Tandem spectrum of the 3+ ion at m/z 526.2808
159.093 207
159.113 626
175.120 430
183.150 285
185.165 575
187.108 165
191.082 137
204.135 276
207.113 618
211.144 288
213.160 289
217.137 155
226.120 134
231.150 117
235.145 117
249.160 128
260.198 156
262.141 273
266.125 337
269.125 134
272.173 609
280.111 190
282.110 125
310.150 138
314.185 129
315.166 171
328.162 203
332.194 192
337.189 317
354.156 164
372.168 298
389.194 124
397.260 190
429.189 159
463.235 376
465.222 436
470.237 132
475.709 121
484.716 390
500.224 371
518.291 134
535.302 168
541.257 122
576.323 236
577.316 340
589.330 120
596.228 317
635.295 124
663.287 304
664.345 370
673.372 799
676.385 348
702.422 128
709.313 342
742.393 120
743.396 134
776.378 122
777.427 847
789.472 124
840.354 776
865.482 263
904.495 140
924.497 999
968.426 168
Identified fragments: y2 +GK = 204.135; y3 +Q = 332.194; y4 +M = 463.235; y5 +L = 576.323; y6 +P = 673.372; y6++ = 337.189; b3 +SFH = 372.168; b4 +Q = 500.224; b5 +Y = 663.287; b6 +L = 776.378; y2-NH3 = 187.108; y3-H2O = 314.185; y3-NH3 = 315.166; b3-H2O = 354.156; a2 = 207.113; a5 = 635.295; HQY internal = 429.189
Peptide: SFHQYLKPLMQGK [almost certain]
Modifications: none | Precursor mass error: -1.6 ppm | Bonds covered: 9 of 12 | Neutral mass: 1575.821 Da
Probable co-eluting peptide: KFIENFVR, 2+, precursor 526.80. Ions: y1 = 175.120; y4 = 535.302; y5 = 664.345; y6 = 777.427; y7 = 924.497

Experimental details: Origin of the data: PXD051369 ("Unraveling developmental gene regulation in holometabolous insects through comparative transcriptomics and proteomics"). The biological source of the sample is Bombyx mori. Experimental condition: material: whole animal; time: pupa, day 3 post-pupation; stage: pupa. Digestion protease: trypsin. The instrument in this experiment was Orbitrap Exploris 480; ions were fragmented by HCD.